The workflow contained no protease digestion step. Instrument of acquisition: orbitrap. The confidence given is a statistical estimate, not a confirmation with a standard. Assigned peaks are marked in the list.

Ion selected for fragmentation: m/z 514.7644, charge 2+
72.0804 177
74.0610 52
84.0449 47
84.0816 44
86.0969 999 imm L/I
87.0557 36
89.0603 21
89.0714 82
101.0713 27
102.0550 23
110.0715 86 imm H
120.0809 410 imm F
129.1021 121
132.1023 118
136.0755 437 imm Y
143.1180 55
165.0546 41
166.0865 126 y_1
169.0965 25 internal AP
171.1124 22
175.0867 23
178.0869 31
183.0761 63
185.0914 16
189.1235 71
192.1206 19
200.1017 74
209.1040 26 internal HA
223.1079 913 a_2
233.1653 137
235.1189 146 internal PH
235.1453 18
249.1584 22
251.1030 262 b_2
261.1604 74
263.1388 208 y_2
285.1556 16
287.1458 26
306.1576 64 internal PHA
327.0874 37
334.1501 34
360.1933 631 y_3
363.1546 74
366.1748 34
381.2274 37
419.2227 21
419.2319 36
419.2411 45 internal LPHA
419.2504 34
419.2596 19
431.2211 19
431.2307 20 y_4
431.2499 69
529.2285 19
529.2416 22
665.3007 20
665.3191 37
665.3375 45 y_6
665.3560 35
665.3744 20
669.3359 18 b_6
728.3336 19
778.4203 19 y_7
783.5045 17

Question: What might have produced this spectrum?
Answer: SYLPHAPPF
Estimated confidence: secure
Alternatives: none

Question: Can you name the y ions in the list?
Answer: y1, y2, y3, y4, y6 and y7.

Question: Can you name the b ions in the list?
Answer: b2 and b6.

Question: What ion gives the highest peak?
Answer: m/z 86.0969 is labelled imm L/I, which refers to the immonium ion of leucine or isoleucine.